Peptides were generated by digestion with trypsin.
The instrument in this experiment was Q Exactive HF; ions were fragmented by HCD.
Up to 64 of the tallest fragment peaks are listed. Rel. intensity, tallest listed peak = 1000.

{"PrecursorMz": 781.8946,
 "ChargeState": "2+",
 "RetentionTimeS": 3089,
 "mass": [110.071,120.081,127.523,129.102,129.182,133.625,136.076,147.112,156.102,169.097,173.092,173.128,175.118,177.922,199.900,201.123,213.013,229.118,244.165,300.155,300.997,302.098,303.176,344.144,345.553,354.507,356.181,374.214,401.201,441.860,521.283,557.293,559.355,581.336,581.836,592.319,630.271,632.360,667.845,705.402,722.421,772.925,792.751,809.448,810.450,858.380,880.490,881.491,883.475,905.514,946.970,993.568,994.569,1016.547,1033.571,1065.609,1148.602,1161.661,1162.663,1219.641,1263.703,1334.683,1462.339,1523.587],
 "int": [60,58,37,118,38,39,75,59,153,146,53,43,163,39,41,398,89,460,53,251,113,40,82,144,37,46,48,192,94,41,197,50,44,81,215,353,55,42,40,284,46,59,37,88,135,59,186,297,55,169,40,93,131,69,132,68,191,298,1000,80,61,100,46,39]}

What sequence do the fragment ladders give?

Precursor: m/z 781.8946; charge: 2+; neutral mass: 1561.775 Da.

In the y series, reading runs from the C-terminus and begins at water plus a proton (19.018):
y1 175.118: +156.100 = R
y2 303.176: +128.058 = Q
y3 374.214: +71.038 = A
y4 521.283: +147.069 = F
y5 592.319: +71.036 = A
y6 705.402: +113.083 = L/I
y? 905.514: +200.112 = a gap (could be L/I + S, or T + V, in either order)
y? 1033.571: +128.057 = Q
y? 1148.602: +115.031 = D
y? 1219.641: +71.039 = A
Step from the last y ion to MH+: 343.14 = an open gap

b series, read from the N-terminus, beginning at a proton (1.007):
b2 229.118: +228.111 = a gap (could be D + L/I, or E + V, or M + P, in either order)
b3 344.144: +115.026 = D
b? 858.380: +514.236 = an open gap

Putting the steps together: <228.111>DADQ<200.112>LAFAQR. This is not a full sequence. Read L as L or I.

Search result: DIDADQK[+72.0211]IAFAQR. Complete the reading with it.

DI weighs 228.111, for the gap of 228.111.
K[+72.0211] weighs 200.116, for the gap of 200.112.
Whole peptide: calculated 1561.774 Da, measured 1561.775.

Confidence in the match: 90%
Interpreted peaks:
* 120.08 = Imm-F
* 175.12 = y1
* 201.12 = a2
* 229.12 = b2
* 300.16 = IDA internal
* 302.10 = DAD internal
* 303.18 = y2
* 344.14 = b3
* 374.21 = y3
* 521.28 = y4
* 557.29 = DQK[+72.0211]I internal
* 592.32 = y5
* 705.40 = y6
* 858.38 = b7
* 905.51 = y7
* 1016.55 = y8-NH3
* 1033.57 = y8
* 1148.60 = y9
* 1219.64 = y10